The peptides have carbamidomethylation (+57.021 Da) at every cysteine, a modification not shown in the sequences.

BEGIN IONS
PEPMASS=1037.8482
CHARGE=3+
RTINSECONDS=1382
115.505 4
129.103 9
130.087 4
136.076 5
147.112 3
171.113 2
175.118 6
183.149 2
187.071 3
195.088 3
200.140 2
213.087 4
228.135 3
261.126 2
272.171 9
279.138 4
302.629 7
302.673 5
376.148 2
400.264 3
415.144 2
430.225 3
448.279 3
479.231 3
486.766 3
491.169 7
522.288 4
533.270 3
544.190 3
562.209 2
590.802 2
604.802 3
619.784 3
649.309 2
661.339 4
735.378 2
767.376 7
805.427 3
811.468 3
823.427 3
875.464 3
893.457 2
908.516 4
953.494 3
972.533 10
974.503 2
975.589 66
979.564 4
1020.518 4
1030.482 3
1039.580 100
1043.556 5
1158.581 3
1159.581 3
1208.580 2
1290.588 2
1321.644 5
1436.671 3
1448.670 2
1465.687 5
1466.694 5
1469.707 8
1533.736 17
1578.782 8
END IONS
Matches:
#1 EGAPTAVSHGLW[Dioxidation]LNIPDYDAPTQM[Oxidation]VKPR	fairly confident
PTMs: dioxidation on W12 and oxidation on M24
Elemental formula: C137H211N37O44S
Backbone bonds with an ion: 14 of 27
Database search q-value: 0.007
From protein: UDP-arabinopyranose mutase (LOC100838265, I1GQE9)
Location: 166-193
Order taken from the database: E1-G2, A3-L11, L13-N14, T22-V25
Ion assignments: 175.12 -> y(1); 272.17 -> y(2); 400.26 -> y(3); 875.46 -> y(7); 972.53 -> y(8); 486.77 -> y(8)(2+); 1043.56 -> y(9); 522.29 -> y(9)(2+); 1158.58 -> y(10); 1321.64 -> y(11); 661.34 -> y(11)(2+); 1436.67 -> y(12); 1533.74 -> y(13); 767.38 -> y(13)(2+); 187.07 -> b(2); 1020.52 -> b(11); 619.78 -> b(12)(2+); 1465.69 -> b(14); 1578.78 -> b(15); 979.56 -> y(9)-CH4SO; 1448.67 -> b(14)-NH3; 376.15 -> internal-PDY; 562.21 -> internal-PDYDA; 136.08 -> immonium Y; 1159.58 -> y(10) isotope; 1466.69 -> b(14) isotope

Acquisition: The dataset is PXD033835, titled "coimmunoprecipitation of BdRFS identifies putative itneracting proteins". The origin of the sample is Brachypodium distachyon. Sample details: material: leaf; health: healthy; extract: co-immunoprecipitation eluate, in-gel trypsin digest. Protein cleavage by trypsin. How were the spectra acquired? On Q Exactive HF, using HCD.